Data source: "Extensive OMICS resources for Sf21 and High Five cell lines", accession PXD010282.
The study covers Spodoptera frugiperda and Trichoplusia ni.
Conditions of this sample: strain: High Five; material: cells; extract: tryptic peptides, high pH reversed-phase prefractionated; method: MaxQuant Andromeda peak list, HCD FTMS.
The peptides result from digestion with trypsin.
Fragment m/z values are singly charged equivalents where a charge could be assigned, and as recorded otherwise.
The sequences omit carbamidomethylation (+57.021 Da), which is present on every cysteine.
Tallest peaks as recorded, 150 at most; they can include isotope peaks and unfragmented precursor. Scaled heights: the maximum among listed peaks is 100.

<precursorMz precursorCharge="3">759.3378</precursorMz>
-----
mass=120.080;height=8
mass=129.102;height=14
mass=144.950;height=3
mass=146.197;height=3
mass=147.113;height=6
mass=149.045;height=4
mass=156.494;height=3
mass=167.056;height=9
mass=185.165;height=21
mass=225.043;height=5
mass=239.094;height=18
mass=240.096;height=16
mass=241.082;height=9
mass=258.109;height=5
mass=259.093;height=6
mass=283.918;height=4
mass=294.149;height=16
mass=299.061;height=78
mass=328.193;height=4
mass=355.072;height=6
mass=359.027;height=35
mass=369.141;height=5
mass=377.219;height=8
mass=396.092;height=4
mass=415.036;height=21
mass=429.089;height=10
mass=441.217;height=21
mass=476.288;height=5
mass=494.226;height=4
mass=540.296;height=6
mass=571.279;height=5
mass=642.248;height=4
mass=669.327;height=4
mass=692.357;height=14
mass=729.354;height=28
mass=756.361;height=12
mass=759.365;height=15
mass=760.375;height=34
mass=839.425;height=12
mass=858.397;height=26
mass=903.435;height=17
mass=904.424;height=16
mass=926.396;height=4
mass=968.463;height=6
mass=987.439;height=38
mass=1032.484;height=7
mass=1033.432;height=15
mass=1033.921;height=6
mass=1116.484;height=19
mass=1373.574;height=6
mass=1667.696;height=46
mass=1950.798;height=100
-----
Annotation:
  147.113 y1
  294.149 y2
  441.217 y3
  669.327 y5
  756.361 y6
  903.435 y7
  571.279 b5
  729.354 b7
  858.397 b8
  987.439 b9
  494.226 b9++
  1116.484 b10
  1373.574 b12
  129.102 y1-H2O
  377.219 y3-CH4SO
  476.288 y4-CH4SO
  692.357 y6-CH4SO
  120.080 immonium F
Plausible peptides:
  KAQNESAEEEQEFSEVFM[Oxidation]K (prob. 99%)
Modified residues: oxidation on M18; Formula: C96H146N24O38S; Monoisotopic mass: 2274.9951 Da; Precursor error: -1.5 ppm; Cleavages seen: 11 of 18; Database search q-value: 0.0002; Source protein: DNA-directed RNA polymerase II subunit RPB4 (LOC118268732, A0A2H1UZV5); Species: Spodoptera frugiperda